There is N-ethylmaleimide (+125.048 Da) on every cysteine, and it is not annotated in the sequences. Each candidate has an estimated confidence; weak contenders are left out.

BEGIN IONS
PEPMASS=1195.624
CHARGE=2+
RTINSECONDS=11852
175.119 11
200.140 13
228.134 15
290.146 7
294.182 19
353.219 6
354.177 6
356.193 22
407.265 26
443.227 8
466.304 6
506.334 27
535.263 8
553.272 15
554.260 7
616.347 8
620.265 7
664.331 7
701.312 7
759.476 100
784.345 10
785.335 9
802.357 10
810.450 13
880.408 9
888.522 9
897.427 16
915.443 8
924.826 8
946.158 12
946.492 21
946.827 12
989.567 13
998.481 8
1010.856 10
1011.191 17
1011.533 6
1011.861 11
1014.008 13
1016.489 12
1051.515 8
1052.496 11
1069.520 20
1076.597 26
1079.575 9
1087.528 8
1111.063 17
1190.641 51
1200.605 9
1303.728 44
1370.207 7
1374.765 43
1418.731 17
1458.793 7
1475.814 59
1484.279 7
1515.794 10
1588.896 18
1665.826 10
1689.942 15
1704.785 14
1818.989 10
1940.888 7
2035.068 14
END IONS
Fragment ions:
mz,ion
294.182,y2+
407.265,y3+
506.334,y4+
759.476,y7+
888.522,y8+
989.567,y9+
1076.597,y10+
1190.641,y11+
1303.728,y12+
1374.765,y13+
1475.814,y14+
1588.896,y15+
1689.942,y16+
1818.989,y17+
2035.068,y19+
228.134,b2+
356.193,b3+
443.227,b4+
701.312,b6+
802.357,b7+
915.443,b8+
1016.489,b9+
1087.528,b10+
1200.605,b11+
1458.793,y14-NH3+
554.260,b5-H2O+
784.345,b7-H2O+
785.335,b7-NH3+
897.427,b8-H2O+
998.481,b9-H2O+
1069.520,b10-H2O+
200.140,a2+
353.219,int PGVV
466.304,int PGVVL
Peptide matches: {"NIQSEETLTALNSTEPGVVLFK": "99%"}
PTMs: none
Elemental formula: C105H172N26O37
Calculated monoisotopic mass: 2389.2377 Da
Matched intensity: 68%
Bonds covered: 17 of 21
Source protein: Mediator of RNA polymerase II transcription subunit 14 (MED14, Q9W0P8)
Position in protein: 1251-1272
Taxon: Drosophila melanogaster
Neutral mass: 2389.233 Da
Residues whose order the peaks leave open: N1-I2, P16-V18, F21-K22

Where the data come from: The biological source of the sample is Drosophila melanogaster. Sample conditions: strain: S2R+; material: cells; genotype: control knockdown (lacZ dsRNA). Protease for the digest: trypsin. Fragmentation by HCD; spectra measured on Q Exactive Plus.